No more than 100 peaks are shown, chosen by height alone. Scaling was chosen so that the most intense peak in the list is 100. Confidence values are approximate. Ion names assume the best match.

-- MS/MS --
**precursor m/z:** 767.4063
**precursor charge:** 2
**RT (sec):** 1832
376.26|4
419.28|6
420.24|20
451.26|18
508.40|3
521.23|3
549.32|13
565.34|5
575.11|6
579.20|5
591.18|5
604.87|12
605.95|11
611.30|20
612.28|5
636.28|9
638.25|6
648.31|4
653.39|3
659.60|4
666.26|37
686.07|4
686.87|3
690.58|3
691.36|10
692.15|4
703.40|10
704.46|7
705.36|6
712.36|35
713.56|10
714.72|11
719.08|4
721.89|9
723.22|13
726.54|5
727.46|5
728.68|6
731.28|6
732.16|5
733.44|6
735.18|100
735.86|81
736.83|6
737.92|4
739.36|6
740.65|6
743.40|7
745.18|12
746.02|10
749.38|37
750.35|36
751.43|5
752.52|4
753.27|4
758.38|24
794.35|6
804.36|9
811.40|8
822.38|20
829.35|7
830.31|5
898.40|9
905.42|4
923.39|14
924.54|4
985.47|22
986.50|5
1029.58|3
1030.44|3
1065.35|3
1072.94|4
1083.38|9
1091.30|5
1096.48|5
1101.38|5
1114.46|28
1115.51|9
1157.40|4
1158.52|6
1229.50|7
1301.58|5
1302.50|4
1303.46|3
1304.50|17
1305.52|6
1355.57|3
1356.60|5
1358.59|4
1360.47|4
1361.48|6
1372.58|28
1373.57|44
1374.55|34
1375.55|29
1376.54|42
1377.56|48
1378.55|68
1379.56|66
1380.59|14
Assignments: y1 = 451.26; y2 = 611.30; y3 = 712.36; y4 = 811.40; y5 = 898.40; y6 = 985.47; y7 = 1114.46; b1 = 420.24; b2 = 549.32; b3 = 636.28; b4 = 723.22; b5 = 822.38; b6 = 923.39; b7 = 1083.38; y7-H2O = 1096.48; b5-H2O = 804.36; b6-H2O = 905.42; b7-H2O = 1065.35; a2 = 521.23; prec-H2O^2 = 758.38; y2 13C = 612.28; b6 13C = 924.54; y6 13C = 986.50; y7 13C = 1115.51
Top hit: [TMTpro]-DESSVTC[Carbamidomethyl]K[TMTpro]
Certainty: 0.99
Modifications: a TMTpro tag on the N-terminus, carbamidomethylation on C7 and a TMTpro tag on K8 | Monoisotopic mass: 1532.8002 Da | Cleavages seen: 7 of 7 | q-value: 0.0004 | Observed mass: 1532.798 Da | Stretches of unproven order: none

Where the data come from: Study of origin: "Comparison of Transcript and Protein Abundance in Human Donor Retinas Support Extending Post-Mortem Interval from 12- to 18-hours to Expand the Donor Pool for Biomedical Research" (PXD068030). The analysed material came from Homo sapiens. Recorded for this sample: material: retina (macular punch inferior to fovea); mixed in multiplex: post-mortem interval 12 h and 18 h, 7 donors; fraction: high pH fraction 20% acetonitrile. Digestion: trypsin. The instrument was Orbitrap Eclipse, and the fragmentation method was CID. Fragment masses are of low resolution, good to about 0.5 m/z.